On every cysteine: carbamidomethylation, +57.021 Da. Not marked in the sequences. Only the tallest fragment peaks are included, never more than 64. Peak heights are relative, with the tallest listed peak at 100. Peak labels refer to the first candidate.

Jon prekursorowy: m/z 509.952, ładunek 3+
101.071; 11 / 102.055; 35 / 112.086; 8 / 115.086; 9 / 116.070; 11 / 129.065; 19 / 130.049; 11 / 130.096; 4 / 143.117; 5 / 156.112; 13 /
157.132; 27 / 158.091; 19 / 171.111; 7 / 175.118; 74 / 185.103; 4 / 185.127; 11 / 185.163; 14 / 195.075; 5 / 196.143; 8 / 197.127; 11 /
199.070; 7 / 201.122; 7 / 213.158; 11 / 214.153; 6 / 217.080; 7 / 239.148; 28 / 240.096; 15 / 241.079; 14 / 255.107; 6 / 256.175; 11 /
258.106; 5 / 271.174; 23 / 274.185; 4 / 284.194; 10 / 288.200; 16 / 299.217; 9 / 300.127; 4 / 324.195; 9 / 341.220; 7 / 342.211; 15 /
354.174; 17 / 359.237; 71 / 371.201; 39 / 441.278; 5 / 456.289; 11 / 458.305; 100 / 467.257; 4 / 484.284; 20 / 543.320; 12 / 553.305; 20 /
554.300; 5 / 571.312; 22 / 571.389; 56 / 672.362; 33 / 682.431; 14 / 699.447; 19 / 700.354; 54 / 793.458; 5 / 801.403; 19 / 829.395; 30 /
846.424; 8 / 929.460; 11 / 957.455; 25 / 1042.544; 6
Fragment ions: 175.118 (y1), 288.200 (y2), 359.237 (y3), 458.305 (y4), 571.389 (y5), 699.447 (y6), 256.175 (b2), 371.201 (b3), 484.284 (b4), 571.312 (b5), 700.354 (b6), 829.395 (b7), 957.455 (b8), 158.091 (y1-NH3), 271.174 (y2-NH3), 342.211 (y3-NH3), 441.278 (y4-NH3), 239.148 (b2-NH3), 354.174 (b3-NH3), 467.257 (b4-NH3), 553.305 (b5-H2O), 456.289 (a4), 543.320 (a5), 672.362 (a6), 801.403 (a7), 929.460 (a8), 143.117 (int. VA-CO), 157.132 (int. AI-CO), 171.111 (int. VA), 185.127 (int. AI), 185.163 (int. LV-CO), 199.070 (int. SE-H2O), 201.122 (int. LS), 213.158 (int. LV), 217.080 (int. SE), 240.096 (int. EQ-H2O), 258.106 (int. EQ), 284.194 (int. LVA), 101.071 (Imm-Q), 102.055 (Imm-E), 112.086 (Imm-R-NH3)
Ranking:
- VRDLSEEQLVAIR (confidence 99%)
Mods: none; Chemical formula: C65H114N20O22; Theoretical neutral mass: 1526.8417 Da; Share of listed intensity explained: 83%; Bonds covered: 11 of 12; Protein: Small ribosomal subunit protein uS13 (rpsM, O86773); Organism: Streptomyces coelicolor; Residues the ladder does not order: V1-R2

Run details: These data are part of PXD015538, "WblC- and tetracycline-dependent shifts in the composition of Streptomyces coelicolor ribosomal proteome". Organism(s): Streptomyces coelicolor A3(2). Sample conditions: strain: A3(2); material: 70S ribosome fraction; genotype: wild type; treatment: untreated. The digestion used trypsin. Note that the data were acquired on Q Exactive with HCD fragmentation.